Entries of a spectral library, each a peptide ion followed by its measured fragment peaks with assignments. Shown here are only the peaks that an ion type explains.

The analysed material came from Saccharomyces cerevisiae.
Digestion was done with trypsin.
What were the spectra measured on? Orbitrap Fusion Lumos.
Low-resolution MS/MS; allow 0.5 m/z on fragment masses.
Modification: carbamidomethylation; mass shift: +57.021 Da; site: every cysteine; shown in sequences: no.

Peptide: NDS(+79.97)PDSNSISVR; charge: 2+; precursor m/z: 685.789
    (175.19, 0.333) y1
    (212.13, 0.148) b2-H2O
    (230.07, 0.200) b2
    (299.16, 0.587) b3-H3PO4
    (361.24, 0.649) y3
    (397.14, 0.171) b3
    (474.23, 0.294) y4
    (475.22, 0.128) y4 isotope
    (477.16, 0.143) b4-NH3
    (487.87, 0.614) y9++
    (494.13, 0.150) b4
    (561.34, 0.370) y5
    (562.32, 0.179) y5 isotope
    (675.33, 0.442) y6
    (676.44, 0.174) y6 isotope
    (744.41, 0.175) y7-H2O
    (762.41, 1.000) y7
    (763.43, 0.353) y7 isotope
    (860.43, 0.134) y8-NH3
    (877.41, 0.383) y8
    (878.47, 0.209) y8 isotope
    (974.51, 1.000) y9
    (975.41, 0.394) y9 isotope
    (1043.55, 0.180) y10-H3PO4
    (1044.62, 0.143) y10-H3PO4 isotope
ID confidence: 0.99

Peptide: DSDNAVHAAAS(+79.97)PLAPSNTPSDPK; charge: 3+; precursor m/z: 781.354
    (129.15, 0.403) y1-H2O
    (147.12, 0.151) y1
    (185.14, 0.147) b2-H2O
    (244.14, 1.000) y2
    (300.15, 0.154) b3-H2O
    (370.16, 0.124) b7++
    (503.22, 0.185) b5
    (543.36, 0.280) y5
    (559.81, 0.404) b12-H3PO4++
    (560.51, 0.277) b11++
    (584.28, 0.144) b6-H2O
    (585.23, 0.168) b6-NH3
    (602.52, 0.323) b6
    (739.35, 0.132) b7
    (758.34, 0.140) y7
    (810.33, 0.172) b8
    (881.55, 0.203) b9
    (924.52, 0.187) y9-H2O or a10
    (942.56, 0.740) y9
    (943.59, 0.411) y9 isotope
    (1013.39, 0.159) y20++ or y10
    (1021.43, 0.666) b11-H3PO4 or y21-H3PO4++
ID confidence: 0.99

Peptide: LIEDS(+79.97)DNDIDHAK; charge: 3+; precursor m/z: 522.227
    (129.15, 0.112) y1-H2O
    (147.20, 0.124) y1
    (199.15, 1.000) a2
    (209.14, 0.104) b2-H2O
    (218.15, 0.194) y2
    (227.14, 0.249) b2
    (339.17, 0.092) b3-NH3
    (355.14, 0.218) y3
    (452.15, 0.082) y4-H2O or y12-H3PO4+++
    (470.28, 0.361) y4
    (498.77, 0.117) y9-H3PO4++
    (499.47, 0.063) b9-H3PO4++
    (547.84, 0.104) y9++
    (556.42, 0.186) y10-H3PO4++
    (583.32, 0.261) y5
    (584.30, 0.052) y5 isotope
    (680.32, 0.060) y6-H2O
    (698.40, 0.174) y6
    (699.33, 0.066) y6 isotope
    (812.37, 0.121) y7
    (813.40, 0.059) y7 isotope
    (1111.52, 0.102) y10-H3PO4
ID confidence: 0.99